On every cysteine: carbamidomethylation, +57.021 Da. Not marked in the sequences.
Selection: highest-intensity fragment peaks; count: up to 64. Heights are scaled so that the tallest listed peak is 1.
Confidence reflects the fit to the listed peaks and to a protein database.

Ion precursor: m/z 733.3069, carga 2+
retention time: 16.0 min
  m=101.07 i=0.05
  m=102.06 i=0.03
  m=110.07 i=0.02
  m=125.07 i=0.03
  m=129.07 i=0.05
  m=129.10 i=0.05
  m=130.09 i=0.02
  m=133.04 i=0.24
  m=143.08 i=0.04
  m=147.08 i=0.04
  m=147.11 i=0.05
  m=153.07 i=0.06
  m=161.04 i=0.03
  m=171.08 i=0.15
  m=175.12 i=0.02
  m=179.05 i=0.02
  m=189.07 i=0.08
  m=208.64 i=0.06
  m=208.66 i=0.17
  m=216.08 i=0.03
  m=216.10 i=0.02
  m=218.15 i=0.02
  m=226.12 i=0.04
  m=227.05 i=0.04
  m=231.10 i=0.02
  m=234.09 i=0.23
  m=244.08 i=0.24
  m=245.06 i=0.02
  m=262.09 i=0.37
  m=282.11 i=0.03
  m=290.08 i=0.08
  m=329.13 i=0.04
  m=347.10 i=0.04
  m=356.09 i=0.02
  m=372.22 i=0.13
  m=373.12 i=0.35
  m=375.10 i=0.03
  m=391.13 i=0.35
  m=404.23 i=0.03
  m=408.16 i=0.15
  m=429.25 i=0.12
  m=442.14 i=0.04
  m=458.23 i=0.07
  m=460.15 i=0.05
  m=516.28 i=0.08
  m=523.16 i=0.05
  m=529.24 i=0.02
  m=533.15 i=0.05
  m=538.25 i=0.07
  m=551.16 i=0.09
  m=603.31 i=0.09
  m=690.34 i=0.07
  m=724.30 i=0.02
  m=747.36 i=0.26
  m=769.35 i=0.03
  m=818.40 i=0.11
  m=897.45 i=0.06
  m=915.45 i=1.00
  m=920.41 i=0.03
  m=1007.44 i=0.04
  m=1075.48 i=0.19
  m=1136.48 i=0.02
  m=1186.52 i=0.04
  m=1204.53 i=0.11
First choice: CTECPAGSSSGPGAK [0.99]
Calculated monoisotopic mass: 1464.5973 Da
Share of listed intensity explained: 79%
Backbone bonds with an ion: 12 of 14
Marked peaks: 147.11 is y1, 218.15 is y2, 372.22 is y4, 429.25 is y5, 516.28 is y6, 603.31 is y7, 690.34 is y8, 747.36 is y9, 818.40 is y10, 915.45 is y11, 458.23 is y11 2+, 1075.48 is y12, 538.25 is y12 2+, 1204.53 is y13, 262.09 is b2, 391.13 is b3, 551.16 is b4, 129.10 is y1-H2O, 130.09 is y1-NH3, 897.45 is y11-H2O, 529.24 is y12-H2O 2+, 1186.52 is y13-H2O, 244.08 is b2-H2O, 373.12 is b3-H2O, 533.15 is b4-H2O, 133.04 is a1, 234.09 is a2, 523.16 is a4, 724.30 is precursor-H2O 2+, 101.07 is int. AG-CO, 129.07 is int. AG, 216.10 is int. AGS, 226.12 is int. PAG, 231.10 is int. TE, 290.08 is int. EC, 329.13 is int. CPA, 102.06 is imm(E)

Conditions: Organism(s): Macrostomum lignano. Sample conditions: strain: DV1; material: tail tissue; extract: deglycosylated. Digestion enzyme: trypsin. Mass spectrometer Q Exactive, fragmentation HCD.